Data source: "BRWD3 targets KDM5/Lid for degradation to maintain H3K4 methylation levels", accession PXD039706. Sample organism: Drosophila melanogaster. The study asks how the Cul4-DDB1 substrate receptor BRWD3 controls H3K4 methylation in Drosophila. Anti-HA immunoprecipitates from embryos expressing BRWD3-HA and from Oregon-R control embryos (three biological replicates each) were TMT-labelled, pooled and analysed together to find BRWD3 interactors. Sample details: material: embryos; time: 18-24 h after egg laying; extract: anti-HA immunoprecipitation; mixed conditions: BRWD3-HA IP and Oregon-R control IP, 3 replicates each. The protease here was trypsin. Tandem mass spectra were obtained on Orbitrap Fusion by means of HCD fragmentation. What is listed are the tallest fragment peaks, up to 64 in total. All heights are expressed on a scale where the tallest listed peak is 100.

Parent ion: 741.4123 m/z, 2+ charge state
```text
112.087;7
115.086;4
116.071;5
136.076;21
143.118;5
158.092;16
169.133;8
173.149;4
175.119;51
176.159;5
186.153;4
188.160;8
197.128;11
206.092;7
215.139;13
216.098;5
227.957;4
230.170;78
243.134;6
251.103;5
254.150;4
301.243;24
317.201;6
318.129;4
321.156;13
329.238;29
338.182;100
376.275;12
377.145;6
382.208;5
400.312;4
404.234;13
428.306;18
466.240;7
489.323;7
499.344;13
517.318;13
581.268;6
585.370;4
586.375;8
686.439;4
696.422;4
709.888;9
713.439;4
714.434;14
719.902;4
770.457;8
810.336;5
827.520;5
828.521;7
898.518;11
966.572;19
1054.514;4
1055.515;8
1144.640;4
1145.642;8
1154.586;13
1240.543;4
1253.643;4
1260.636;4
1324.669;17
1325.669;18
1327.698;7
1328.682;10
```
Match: (+229.16)-VVASQLTTDYR
Reliability: near certain
Close rivals: n/a
Modifications: a TMT 6/10/11-plex tag on the N-terminus; Monoisotopic mass: 1480.8088 Da; Protein match: Mitochondrial import receptor subunit TOM40 homolog 1 (Tom40, Q9U4L6); Organism: Drosophila melanogaster; Residues the ladder does not order: T7-D9
Assignments: {"immonium R-NH3": 112.09, "immonium Y": 136.08, "y1-NH3": 158.09, "y1": 175.12, "int. LT-H2O": 197.13, "int. LT": 215.14, "int. SQ": 216.10, "cleaved tag": 230.17, "a1": 301.24, "int. TTD": 318.13, "y2-NH3": 321.16, "b1": 329.24, "y2": 338.18, "a2": 400.31, "b2": 428.31, "b3": 499.34, "b4": 586.38, "a5": 686.44, "b5-H2O": 696.42, "b5": 714.43, "b6": 827.52, "y9": 1054.51, "b9": 1144.64}